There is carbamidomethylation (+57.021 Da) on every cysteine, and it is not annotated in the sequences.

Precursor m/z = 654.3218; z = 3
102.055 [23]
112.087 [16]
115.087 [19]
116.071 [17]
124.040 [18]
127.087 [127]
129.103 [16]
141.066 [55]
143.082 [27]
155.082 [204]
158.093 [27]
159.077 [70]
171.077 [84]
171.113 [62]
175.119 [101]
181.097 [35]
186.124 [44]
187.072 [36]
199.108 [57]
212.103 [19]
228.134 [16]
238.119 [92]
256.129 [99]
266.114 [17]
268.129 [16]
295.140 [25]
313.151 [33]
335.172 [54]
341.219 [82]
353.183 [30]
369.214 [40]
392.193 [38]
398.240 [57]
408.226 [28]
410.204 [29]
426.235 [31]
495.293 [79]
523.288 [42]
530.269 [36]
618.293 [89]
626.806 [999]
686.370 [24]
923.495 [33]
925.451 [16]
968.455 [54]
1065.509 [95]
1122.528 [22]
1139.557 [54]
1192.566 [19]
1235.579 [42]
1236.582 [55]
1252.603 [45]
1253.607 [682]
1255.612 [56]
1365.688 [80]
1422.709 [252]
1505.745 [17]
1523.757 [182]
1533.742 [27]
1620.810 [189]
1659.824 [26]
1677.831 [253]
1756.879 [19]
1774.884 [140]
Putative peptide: GEPGPTGLP(ox)GPP(ox)GERGGP(ox)GAR, probability 0.75; none of these, probability 0.25
Observed mass: 1959.944 Da
Interpreted peaks:
imm. E	102.055
imm. R-NH3	112.087
int PG-CO	127.087
int P(ox)G-CO	143.082
int PG	155.082
y1-NH3	158.093
a2	159.077
int P(ox)G	171.077
int GL	171.113
y1	175.119
int PT-H2O	181.097
b2	187.072
int PT	199.108
a3	256.129
b3-H2O	266.114
int P(ox)GP	268.129
int GPTG	313.151
y7-NH3++	335.172
int PGPT	353.183
int PTGL	369.214
int PGPTG	410.204
int PGPTGL	523.288
y6	530.269
y13-NH3++	618.293
y13++	626.806
y7	686.370
y10-NH3	968.455
y11-NH3	1065.509
y12-NH3	1122.528
y12	1139.557
y13-NH3	1235.579
y13-NH3 iso1	1236.582
y13	1252.603
y14	1365.688
y15	1422.709
y16-H2O	1505.745
y16	1523.757
y17	1620.810
y18-H2O	1659.824
y18	1677.831
y19-H2O	1756.879
y19	1774.884

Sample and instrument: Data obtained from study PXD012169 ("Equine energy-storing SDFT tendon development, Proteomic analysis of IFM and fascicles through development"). Source organism: Equus caballus. Experimental condition: material: superficial digital flexor tendon fascicles; time: 1-2 years. For digestion, trypsin was used. MS instrument: Q Exactive.